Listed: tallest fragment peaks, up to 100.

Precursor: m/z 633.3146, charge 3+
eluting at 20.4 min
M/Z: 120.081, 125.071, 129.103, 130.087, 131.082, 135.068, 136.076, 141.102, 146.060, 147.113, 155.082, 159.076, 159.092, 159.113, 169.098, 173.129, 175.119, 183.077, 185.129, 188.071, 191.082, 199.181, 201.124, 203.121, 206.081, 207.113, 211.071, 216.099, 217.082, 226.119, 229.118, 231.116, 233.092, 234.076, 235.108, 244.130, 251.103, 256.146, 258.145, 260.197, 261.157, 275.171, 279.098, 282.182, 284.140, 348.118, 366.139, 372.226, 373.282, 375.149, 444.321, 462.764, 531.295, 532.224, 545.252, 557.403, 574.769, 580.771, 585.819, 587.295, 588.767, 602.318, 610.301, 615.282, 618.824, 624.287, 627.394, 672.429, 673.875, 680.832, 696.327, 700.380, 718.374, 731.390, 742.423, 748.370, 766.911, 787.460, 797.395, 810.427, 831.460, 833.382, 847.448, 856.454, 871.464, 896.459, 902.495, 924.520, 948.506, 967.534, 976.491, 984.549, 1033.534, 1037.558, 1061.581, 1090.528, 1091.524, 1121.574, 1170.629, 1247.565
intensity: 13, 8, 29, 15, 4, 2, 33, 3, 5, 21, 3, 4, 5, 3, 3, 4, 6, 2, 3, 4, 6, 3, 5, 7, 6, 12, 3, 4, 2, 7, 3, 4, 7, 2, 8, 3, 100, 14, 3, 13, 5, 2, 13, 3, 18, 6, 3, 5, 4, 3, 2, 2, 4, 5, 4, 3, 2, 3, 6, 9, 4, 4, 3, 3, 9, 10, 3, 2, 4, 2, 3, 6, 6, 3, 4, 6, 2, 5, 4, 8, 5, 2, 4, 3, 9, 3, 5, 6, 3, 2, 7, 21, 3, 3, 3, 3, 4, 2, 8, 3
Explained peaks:
147.113 → y1
260.197 → y2
373.282 → y3
444.321 → y4
557.403 → y5
672.429 → y6
787.460 → y7
924.520 → y8
462.764 → y8^2+
1061.581 → y9
531.295 → y9^2+
673.875 → y12^2+
731.390 → y13^2+
766.911 → y14^2+
810.427 → y15^2+
279.098 → b2
129.103 → y1-H2O
130.087 → y1-NH3
348.118 → b3-H2O
251.103 → a2
375.149 → int SADT
136.076 → Imm-Y
Peptide: DYSADTLAHHN[Deamidated]DIALLK
Confidence: 99%
Modified residues: deamidation on N11
Molecular formula: C83H128N22O29
Backbone bonds with an ion: 13 of 16
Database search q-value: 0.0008
Protein: Urokinase-type plasminogen activator (PLAU, P00749)
Residues: 264-280
Order not fixed by the main ion series: D1-Y2, T6-A8

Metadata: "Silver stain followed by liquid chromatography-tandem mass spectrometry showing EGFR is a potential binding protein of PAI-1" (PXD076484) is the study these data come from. This sample is of Homo sapiens origin. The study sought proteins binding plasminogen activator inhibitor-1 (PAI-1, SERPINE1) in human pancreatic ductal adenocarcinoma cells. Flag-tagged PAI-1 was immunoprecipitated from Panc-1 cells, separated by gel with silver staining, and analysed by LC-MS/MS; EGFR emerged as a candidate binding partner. Conditions of this sample: strain: Panc-1; material: pancreatic ductal adenocarcinoma cells; treatment: pull-down with bait Flag-PAI-1; extract: anti-Flag immunoprecipitate. Enzymatic digestion was performed using trypsin. Acquisition details: instrument Q Exactive Plus, fragmentation HCD.